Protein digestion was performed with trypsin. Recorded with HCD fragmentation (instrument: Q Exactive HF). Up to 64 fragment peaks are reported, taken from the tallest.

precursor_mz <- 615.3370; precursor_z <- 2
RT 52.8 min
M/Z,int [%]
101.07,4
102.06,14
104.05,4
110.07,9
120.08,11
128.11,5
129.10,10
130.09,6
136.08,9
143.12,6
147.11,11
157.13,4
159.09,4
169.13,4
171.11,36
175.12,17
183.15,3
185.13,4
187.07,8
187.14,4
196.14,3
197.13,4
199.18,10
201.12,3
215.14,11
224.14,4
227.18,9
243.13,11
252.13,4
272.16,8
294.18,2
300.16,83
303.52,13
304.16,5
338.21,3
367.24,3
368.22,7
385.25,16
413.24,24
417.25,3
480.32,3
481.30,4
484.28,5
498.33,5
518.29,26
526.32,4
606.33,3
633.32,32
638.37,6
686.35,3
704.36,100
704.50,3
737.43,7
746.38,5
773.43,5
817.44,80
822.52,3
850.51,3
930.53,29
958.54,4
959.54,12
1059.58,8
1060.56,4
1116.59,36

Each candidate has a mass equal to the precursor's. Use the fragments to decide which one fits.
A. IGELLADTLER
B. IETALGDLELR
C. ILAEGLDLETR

Chosen: A (IGELLADTLER). Matched b and y ions per candidate: 14 for A, 4 for B and 6 for C.

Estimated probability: 0.90
Peak identities: y1 = 175.12 | y2 = 304.16 | y3 = 417.25 | y4 = 518.29 | y5 = 633.32 | y6 = 704.36 | y7 = 817.44 | y8 = 930.53 | y9 = 1059.58 | y10 = 1116.59 | b2 = 171.11 | b3 = 300.16 | b4 = 413.24 | b5 = 526.32 | y6-H2O = 686.35 | a2 = 143.12 | a3 = 272.16 | a4 = 385.25 | a5 = 498.33 | p-H2O 2+ = 606.33 | int. LA-CO = 157.13 | int. LA = 185.13 | int. GE = 187.07 | int. TL-CO = 187.14 | int. TL-H2O = 197.13 | int. LL-CO = 199.18 | int. TL = 215.14 | int. LL = 227.18 | int. EL = 243.13 | imm E = 102.06